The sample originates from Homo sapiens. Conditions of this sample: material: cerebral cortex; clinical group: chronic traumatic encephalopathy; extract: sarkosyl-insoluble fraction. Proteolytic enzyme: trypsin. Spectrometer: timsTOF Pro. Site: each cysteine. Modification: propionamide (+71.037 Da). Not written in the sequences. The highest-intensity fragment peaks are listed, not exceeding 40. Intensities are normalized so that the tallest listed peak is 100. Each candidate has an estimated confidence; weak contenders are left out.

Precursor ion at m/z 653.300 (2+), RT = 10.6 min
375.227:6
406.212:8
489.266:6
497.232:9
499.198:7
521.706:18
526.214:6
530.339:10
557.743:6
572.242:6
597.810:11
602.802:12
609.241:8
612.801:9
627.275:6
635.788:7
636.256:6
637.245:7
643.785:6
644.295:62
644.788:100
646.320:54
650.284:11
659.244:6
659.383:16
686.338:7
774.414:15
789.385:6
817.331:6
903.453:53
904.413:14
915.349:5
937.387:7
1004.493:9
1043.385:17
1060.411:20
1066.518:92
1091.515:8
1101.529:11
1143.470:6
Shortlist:
1) QCVDHYNEVK: 99%
Modifications: only the fixed ones
Elemental formula: C55H84N16O19S
Explained intensity: 40%
Protein: NADH dehydrogenase [ubiquinone] 1 alpha subcomplex subunit 10, mitochondrial (NDUFA10, O95299)
Position in protein: 182-191
Protein's organism: Homo sapiens
Residues whose order the peaks leave open: Q1-V3, H5-Y6, V9-K10
Matched peaks: 375.23 y3, 489.27 y4, 499.20 b4-18, 521.71 b8-18(2+), 636.26 b5-18, 637.25 b5-17, 644.30 precursor-18(2+), 644.79 precursor-17(2+), 789.39 y6, 817.33 b6, 904.41 y7, 1043.39 b8-17, 1060.41 b8